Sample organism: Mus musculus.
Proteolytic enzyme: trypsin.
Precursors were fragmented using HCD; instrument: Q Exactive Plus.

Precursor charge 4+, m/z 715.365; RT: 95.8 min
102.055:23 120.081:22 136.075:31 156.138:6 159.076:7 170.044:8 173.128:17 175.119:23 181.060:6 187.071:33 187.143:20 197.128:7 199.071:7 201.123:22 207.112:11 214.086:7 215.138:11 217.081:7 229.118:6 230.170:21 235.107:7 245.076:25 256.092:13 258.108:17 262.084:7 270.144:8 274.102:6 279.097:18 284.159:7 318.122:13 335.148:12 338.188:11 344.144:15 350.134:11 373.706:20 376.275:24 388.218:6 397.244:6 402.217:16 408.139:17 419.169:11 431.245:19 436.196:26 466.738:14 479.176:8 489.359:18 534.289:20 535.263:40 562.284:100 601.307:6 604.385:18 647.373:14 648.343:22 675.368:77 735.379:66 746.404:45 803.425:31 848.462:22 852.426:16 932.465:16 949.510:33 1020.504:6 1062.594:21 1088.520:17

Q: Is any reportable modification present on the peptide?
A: Yes, the following: a TMT 6/10/11-plex tag on the N-terminus and carbamidomethylation on C24.

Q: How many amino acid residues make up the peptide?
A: The peptide is 25 residues long.

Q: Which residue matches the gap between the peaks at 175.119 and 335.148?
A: Here the gap is 160.029, a match for cysteine (C) with carbamidomethylation with its residue mass of 160.031.

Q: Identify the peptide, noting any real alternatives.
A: {"(tmt)-GSGMIAGESSLAYDEVITISLVTC(cam)R": "near certain, 99%"}

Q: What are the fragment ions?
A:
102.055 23 E immonium
120.081 22 ?
136.075 31 Y immonium
156.138 6 ?
159.076 7 int(GE-CO)
170.044 8 ?
173.128 17 int(SL-CO)
175.119 23 y1
181.060 6 ?
187.071 33 int(GE)
187.143 20 int(IT-CO)
197.128 7 int(IT-H2O)
199.071 7 int(ES-H2O)
201.123 22 int(SL)
207.112 11 int(AY-CO)
214.086 7 ?
215.138 11 int(IT)
217.081 7 int(ES)
229.118 6 int(EV)
230.170 21 tag ion
235.107 7 int(AY)
245.076 25 int(DE)
256.092 13 int(GES-H2O)
258.108 17 int(AGE)
262.084 7 int(TC(cam))
270.144 8 ?
274.102 6 int(GES)
279.097 18 int(YD)
284.159 7 ?
318.122 13 y2-NH3
335.148 12 y2
338.188 11 ?
344.144 15 int(DEV)
350.134 11 int(AYD)
373.706 20 ?
376.275 24 ?
388.218 6 ?
397.244 6 ?
402.217 16 ?
408.139 17 int(YDE)
419.169 11 y3-NH3
431.245 19 b3
436.196 26 y3
466.738 14 ?
479.176 8 int(AYDE)
489.359 18 ?
534.289 20 a4
535.263 40 y4
562.284 100 b4
601.307 6 ?
604.385 18 ?
647.373 14 a5
648.343 22 y5
675.368 77 b5
735.379 66 y6
746.404 45 b6
803.425 31 b7
848.462 22 y7
852.426 16 ?
932.465 16 b8
949.510 33 y8
1020.504 6 ?
1062.594 21 y9
1088.520 17 b10-H2O